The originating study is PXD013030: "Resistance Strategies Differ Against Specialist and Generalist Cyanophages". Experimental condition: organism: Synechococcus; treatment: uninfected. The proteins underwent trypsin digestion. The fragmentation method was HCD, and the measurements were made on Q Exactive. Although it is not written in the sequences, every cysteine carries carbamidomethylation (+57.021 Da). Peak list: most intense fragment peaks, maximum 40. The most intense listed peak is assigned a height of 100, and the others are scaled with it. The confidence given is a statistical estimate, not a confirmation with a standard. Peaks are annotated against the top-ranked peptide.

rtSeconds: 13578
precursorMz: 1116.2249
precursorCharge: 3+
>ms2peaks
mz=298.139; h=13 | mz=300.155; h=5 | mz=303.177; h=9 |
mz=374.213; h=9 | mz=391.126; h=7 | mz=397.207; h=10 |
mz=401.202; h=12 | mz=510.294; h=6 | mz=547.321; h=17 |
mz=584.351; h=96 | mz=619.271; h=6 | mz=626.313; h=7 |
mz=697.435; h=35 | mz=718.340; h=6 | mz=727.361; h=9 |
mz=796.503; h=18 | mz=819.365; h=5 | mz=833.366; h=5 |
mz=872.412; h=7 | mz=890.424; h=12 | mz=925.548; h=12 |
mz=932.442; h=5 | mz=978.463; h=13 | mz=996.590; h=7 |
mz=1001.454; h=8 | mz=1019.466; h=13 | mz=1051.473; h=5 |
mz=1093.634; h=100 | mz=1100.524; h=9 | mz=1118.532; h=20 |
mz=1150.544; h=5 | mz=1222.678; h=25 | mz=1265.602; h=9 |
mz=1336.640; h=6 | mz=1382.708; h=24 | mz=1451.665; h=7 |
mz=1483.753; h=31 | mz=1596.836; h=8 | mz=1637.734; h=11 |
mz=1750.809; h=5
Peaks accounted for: y2 +QR = 303.18, y3 +A = 374.21, y5 +PL = 584.35, y6 +L = 697.44, y7 +V = 796.50, y8 +E = 925.55, y9 +A = 996.59, y10 +P = 1093.63, y10++ = 547.32, y11 +E = 1222.68, y12 +C = 1382.71, y13 +T = 1483.75, y14 +L = 1596.84, b4 = 401.20, b6 +PQ = 626.31, b7 +T = 727.36, b8 +Y = 890.42, b9 +E = 1019.47, b10 +V = 1118.53, b11 +F = 1265.60, b12 +A = 1336.64, b13 +D = 1451.67, b15 +GE = 1637.73, b16 +L = 1750.81, b8-H2O = 872.41, b9-H2O = 1001.45, b10-H2O = 1100.52, EPA internal = 298.14, GEL internal = 300.16, TCE internal = 391.13, PAEV internal = 397.21, PAEVL internal = 510.29, PQTYE internal = 619.27, PQTYEV internal = 718.34
Possible identities:
  VSVDPQTYEVFADGELLTCEPAEVLPLAQR: 99%
Precursor error: +2.7 ppm; Share of listed intensity explained: 94%; Bond coverage: 22 of 29; Residues the ladder does not order: V1-D4, P5-Q6, G14-E15, P26-L27, Q29-R30